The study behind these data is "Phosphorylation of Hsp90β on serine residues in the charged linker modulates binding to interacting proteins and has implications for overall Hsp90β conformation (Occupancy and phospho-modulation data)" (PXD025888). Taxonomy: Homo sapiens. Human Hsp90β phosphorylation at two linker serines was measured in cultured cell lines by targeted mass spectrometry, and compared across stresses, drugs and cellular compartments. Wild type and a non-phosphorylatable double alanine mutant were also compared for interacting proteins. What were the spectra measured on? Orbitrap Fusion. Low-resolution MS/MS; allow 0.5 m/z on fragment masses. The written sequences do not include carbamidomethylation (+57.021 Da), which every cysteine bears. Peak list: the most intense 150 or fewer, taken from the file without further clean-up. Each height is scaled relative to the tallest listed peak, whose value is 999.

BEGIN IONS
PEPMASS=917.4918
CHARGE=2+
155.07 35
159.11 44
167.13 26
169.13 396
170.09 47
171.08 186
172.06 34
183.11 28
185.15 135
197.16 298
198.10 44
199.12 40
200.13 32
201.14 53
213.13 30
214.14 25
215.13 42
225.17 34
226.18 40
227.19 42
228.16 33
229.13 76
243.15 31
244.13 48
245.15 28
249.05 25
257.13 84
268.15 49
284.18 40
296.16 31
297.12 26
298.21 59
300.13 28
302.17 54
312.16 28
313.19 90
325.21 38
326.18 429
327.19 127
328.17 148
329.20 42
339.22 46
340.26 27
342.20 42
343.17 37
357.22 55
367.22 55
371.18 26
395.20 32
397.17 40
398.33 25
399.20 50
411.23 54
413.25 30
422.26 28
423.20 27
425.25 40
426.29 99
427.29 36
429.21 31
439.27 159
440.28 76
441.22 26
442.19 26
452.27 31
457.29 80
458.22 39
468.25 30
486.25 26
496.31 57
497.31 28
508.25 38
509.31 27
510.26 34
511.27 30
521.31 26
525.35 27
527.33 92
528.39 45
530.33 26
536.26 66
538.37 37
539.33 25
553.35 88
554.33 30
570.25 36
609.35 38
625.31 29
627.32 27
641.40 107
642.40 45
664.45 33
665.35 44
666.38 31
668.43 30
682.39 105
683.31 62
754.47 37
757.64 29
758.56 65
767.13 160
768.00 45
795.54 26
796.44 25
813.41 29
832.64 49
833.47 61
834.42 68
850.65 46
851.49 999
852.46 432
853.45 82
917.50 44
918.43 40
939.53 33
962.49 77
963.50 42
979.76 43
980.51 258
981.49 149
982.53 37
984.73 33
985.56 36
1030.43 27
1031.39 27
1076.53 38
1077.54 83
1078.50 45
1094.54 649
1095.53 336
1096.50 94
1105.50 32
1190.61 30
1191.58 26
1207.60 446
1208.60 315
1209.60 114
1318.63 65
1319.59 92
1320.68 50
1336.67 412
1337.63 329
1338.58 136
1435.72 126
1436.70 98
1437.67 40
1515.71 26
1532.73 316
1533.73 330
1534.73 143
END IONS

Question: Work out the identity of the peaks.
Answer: 167.13 -> y(1)-H2O; 171.08 -> b(2); 185.15 -> y(1); 284.18 -> b(3)-H2O; 296.16 -> y(2)-NH3; 302.17 -> b(3); 313.19 -> y(2); 371.18 -> a(4); 399.20 -> b(4); 426.29 -> y(3); 427.29 -> y(3) M+1; 510.26 -> y(4)-NH3; 527.33 -> y(4); 609.35 -> b(6)-H2O; 627.32 -> b(6); 641.40 -> y(5); 642.40 -> y(5) M+1; 754.47 -> y(6); 767.13 -> y(13)(2+); 833.47 -> y(7)-H2O; 834.42 -> y(7)-NH3; 851.49 -> y(7); 852.46 -> y(7) M+1; 962.49 -> y(8)-H2O; 980.51 -> y(8); 981.49 -> y(8) M+1; 1076.53 -> y(9)-H2O; 1077.54 -> y(9)-NH3; 1078.50 -> y(9)-NH3 M+1; 1094.54 -> y(9); 1095.53 -> y(9) M+1; 1190.61 -> y(10)-NH3; 1191.58 -> y(10)-NH3 M+1; 1207.60 -> y(10); 1208.60 -> y(10) M+1; 1318.63 -> y(11)-H2O; 1319.59 -> y(11)-NH3; 1320.68 -> y(11)-NH3 M+1; 1336.67 -> y(11); 1337.63 -> y(11) M+1; 1435.72 -> y(12); 1436.70 -> y(12) M+1; 1532.73 -> y(13); 1533.73 -> y(13) M+1

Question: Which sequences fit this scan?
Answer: {"VAMPVELNEPLNTLQR[Label:13C(6)15N(4)]": "near certain"}

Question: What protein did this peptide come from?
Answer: Oxysterol-binding protein-related protein 3 (OSBPL3, Q9H4L5), residues 543 to 558.

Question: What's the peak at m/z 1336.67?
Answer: For m/z 1336.67, the assignment is y(11): the last 11 residues (ELNEPLNTLQR), charge 1+.